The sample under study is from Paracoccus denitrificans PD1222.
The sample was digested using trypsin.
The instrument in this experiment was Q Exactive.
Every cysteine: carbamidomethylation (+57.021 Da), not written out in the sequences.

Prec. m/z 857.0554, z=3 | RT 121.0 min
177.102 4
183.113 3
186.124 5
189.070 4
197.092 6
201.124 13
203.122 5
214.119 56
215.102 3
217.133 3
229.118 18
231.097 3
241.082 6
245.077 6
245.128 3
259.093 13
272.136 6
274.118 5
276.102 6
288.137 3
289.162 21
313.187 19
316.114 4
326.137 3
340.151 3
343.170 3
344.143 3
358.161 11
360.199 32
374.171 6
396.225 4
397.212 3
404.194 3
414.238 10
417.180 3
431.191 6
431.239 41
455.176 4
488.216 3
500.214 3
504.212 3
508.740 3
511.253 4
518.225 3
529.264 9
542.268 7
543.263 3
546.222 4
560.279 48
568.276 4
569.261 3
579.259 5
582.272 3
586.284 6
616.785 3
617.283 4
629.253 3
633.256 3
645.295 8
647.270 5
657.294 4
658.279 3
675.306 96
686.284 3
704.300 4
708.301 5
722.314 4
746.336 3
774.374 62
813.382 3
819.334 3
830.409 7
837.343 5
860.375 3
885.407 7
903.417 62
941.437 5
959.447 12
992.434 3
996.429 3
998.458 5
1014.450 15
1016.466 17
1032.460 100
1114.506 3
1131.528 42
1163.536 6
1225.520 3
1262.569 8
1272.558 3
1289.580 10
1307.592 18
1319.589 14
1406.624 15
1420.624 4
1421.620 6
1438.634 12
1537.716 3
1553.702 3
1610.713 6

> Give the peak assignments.
y2 289.16, y3 360.20, y4 431.24, y5 560.28, y6 675.31, y7 774.37, y8 903.42, y9 1032.46, y10 1131.53, y11 1262.57, y12 1319.59, y13 1406.62, y14 1553.70, y15 1610.71, y18^2 992.43, b2 214.12, b3 313.19, b4 414.24, b5 529.26, b6 586.28, b8 830.41, b9 959.45, b10 1016.47, b11 1163.54, b13 1307.59, b14 1438.63, y2-NH3 272.14, y3-NH3 343.17, y5-H2O 542.27, y6-H2O 657.29, y6-NH3 658.28, y8-H2O 885.41, y9-H2O 1014.45, y10-NH3 1114.51, b2-NH3 197.09, b4-H2O 396.23, b4-NH3 397.21, b5-H2O 511.25, b6-H2O 568.28, b6-NH3 569.26, b8-NH3 813.38, b9-H2O 941.44, b10-H2O 998.46, b13-H2O 1289.58, b14-H2O 1420.62, a2 186.12, internal VT-H2O 183.11, internal GM 189.07, internal VT 201.12, internal VD 215.10, internal PF-CO 217.13, internal VE 229.12, internal EE-CO 231.10, internal EE-H2O 241.08, internal DE 245.08, internal PF 245.13, internal EE 259.09, internal SGM 276.10, internal GMV 288.14, internal DEA 316.11, internal EVD-H2O 326.14, internal VEE-H2O 340.15, internal EVD 344.14, internal VEE 358.16, internal PFE 374.17, internal DGPF 417.18, internal GPFE 431.19, b14-H2O M+1 1421.62

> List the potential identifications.
VNVTDGPFEGFSGMVEEVDEAANR
Confidence in the match: high, 99%

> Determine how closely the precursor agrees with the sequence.
From the calculated m/z, 857.0552, an error of +0.2 ppm follows.

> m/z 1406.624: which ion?
The peak at m/z 1406.624 is y13: the last 13 residues (SGMVEEVDEAANR), charge 1+.

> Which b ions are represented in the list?
b2, b3, b4, b5, b6, b8, b9, b10, b11, b13 and b14.